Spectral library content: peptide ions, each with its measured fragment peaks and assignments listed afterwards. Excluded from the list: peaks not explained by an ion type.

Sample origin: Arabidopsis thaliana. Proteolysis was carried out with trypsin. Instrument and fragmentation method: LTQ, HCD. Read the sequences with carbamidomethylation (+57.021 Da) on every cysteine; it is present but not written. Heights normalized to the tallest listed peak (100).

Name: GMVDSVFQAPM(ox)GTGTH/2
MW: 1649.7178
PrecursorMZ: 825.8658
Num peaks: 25
104.053 12 immonium M
110.071 13 immonium H
120.081 27 immonium F
156.076 20 y1
159.112 11 internal SV-CO
161.074 32 a2
187.107 27 internal SV
189.069 63 b2
215.102 12 internal VD
276.132 14 internal FQ
284.123 24 internal VDS-H2O
288.139 20 b3
302.135 19 internal VDS
314.146 16 y3
403.159 18 b4
472.206 21 y5
490.194 18 b5
589.260 12 b6
652.305 50 y7-CH4SO
716.302 100 y7
723.340 28 y8-CH4SO
787.339 58 y8
898.371 29 y9-NH3
998.468 30 y10-CH4SO
1062.466 52 y10
Estimated probability: 0.98

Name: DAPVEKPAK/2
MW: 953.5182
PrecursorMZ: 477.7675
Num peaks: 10
129.102 54 y1-H2O
130.086 25 y1-NH3
147.113 35 y1
159.076 26 a2
187.071 11 b2
315.201 11 y3
365.179 100 b4-H2O
384.734 66 y7²⁺
572.339 13 y5
768.458 13 y7
Estimated probability: 0.95

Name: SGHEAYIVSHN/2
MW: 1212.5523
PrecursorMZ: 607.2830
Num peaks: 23
110.071 100 immonium H
136.076 11 immonium Y
225.098 17 internal SH
264.109 12 b3-H2O
267.108 11 internal HE
270.119 30 y2
282.119 34 b3
357.151 27 y3
383.166 7 a4
411.162 22 b4
456.220 12 y4
482.199 18 b5
535.256 19 y9²⁺
569.308 6 y5
598.279 7 parent-H2O²⁺
598.773 6 parent-NH3²⁺
645.261 18 b6
732.370 9 y6
758.347 11 b7
803.404 13 y7
926.439 6 b9-H2O
932.447 11 y8
944.440 6 b9
Estimated probability: 0.99